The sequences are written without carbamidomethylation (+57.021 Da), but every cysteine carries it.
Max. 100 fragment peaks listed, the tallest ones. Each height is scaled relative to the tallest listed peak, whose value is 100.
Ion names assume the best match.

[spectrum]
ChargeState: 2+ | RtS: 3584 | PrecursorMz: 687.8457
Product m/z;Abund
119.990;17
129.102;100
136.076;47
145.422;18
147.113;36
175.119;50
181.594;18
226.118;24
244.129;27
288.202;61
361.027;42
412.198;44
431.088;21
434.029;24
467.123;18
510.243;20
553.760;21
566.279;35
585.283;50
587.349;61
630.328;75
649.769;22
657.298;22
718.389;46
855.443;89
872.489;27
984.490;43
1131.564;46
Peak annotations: 175.119 = y1 | 288.202 = y2 | 587.349 = y5 | 718.389 = y6 | 855.443 = y7 | 984.490 = y8 | 1131.564 = y9 | 566.279 = y9^2 | 630.328 = y10^2 | 244.129 = b2 | 657.298 = b5 | 226.118 = b2-H2O
Best match: DKFEHMGIEIR
Confidence: secure, 99%
Theoretical neutral mass: 1373.6762 Da | Precursor error: +0.5 ppm | Bond coverage: 8 of 10 | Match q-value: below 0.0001 | Species: Bacillus atrophaeus | Observed mass: 1373.677 Da | Order not fixed by the main ion series: G7-E9

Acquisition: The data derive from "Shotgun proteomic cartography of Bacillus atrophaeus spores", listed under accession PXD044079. Sample origin: Bacillus atrophaeus ATCC 9372. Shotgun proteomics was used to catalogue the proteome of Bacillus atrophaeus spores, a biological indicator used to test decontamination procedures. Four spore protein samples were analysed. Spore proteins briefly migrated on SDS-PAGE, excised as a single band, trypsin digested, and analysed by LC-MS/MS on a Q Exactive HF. Sample details: strain: ATCC 9372; material: spores; extract: SDS-PAGE single band, trypsin digest. The proteins had been digested by trypsin. Recorded on Q Exactive HF.